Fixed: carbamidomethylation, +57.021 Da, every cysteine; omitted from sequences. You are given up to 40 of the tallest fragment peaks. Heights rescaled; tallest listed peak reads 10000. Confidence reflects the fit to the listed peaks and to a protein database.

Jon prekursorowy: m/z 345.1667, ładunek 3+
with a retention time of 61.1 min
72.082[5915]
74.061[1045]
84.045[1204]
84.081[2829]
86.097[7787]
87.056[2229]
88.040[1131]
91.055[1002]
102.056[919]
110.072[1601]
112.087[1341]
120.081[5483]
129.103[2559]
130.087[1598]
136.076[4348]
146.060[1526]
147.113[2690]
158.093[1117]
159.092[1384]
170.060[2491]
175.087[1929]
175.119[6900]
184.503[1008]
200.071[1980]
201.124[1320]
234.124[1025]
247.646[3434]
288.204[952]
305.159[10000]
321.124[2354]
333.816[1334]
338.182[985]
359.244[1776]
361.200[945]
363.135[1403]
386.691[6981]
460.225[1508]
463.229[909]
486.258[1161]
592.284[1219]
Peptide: NFYDRYR
ID confidence: high
Runners-up: none in contention
Modified residues: none | Chemical formula: C47H64N14O13 | Monoisotopic mass: 1032.4777 Da | Error: +0.5 ppm | Backbone bonds with an ion: 6 of 6 | Source protein: Heterogeneous nuclear ribonucleoprotein U-like protein 2 (HNRNPUL2, Q1KMD3) | Residues: 689-695 | Protein's organism: Homo sapiens
Fragment matches: 87.056 [a1]; 88.040 [immonium D]; 112.087 [immonium R-NH3]; 120.081 [immonium F]; 136.076 [immonium Y]; 158.093 [y1-NH3]; 175.119 [y1]; 234.124 [a2]; 247.646 [y3^2]; 305.159 [y4^2]; 338.182 [y2]; 386.691 [y5^2]; 460.225 [y6^2]; 592.284 [y4-NH3]

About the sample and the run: This sample is of Homo sapiens origin. Recorded for this sample: material: high-grade serous ovarian tumour tissue; clinical group: high-grade serous ovarian cancer. Digest: trypsin. Fragmentation was done with HCD.